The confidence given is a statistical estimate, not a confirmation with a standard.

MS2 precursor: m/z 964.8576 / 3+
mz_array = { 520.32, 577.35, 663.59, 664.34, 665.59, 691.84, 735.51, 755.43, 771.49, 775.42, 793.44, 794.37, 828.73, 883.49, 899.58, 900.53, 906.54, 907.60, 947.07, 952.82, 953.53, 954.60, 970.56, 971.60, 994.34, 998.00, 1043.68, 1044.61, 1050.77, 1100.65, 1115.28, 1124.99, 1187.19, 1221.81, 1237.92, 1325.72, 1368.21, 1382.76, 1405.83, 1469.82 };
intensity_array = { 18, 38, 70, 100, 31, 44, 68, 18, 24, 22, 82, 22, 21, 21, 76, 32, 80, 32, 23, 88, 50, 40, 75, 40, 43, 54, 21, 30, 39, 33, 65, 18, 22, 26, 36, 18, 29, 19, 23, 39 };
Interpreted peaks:
520.32 y3 +SGK(+229.16)
577.35 y4 +G
664.34 y5 +S
793.44 y6 +E
906.54 y7 +L
1043.68 y8 +H
1100.65 y9 +G
1325.72 y11 +PQ
663.59 y11^2
1382.76 y12 +G
1469.82 y13 +S
735.51 y13^2
828.73 y15^2 +SV
755.43 b6
883.49 b7 +Q
994.34 b19^2
1050.77 b20^2 +L
1115.28 b21^2 +E
1187.19 b23^2 +SG
1405.83 b13-H2O
1221.81 b24-H2O^2
775.42 y6-H2O or b15-H2O^2
794.37 y6+i
907.60 y7+i
Peptide: (+229.16)-GGQIGLQAP(+15.99)GLSVSGPQGHLESGSGK(+229.16)
Confidence in the match: weak, 45%
Observed mass: 2891.551 Da

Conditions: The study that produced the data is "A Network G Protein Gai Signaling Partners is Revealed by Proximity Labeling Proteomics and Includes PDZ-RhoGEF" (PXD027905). Organism: Homo sapiens. The protease here was trypsin. The instrument was Orbitrap Fusion, and the fragmentation method was CID. Expect fragment mass errors of up to 0.5 m/z.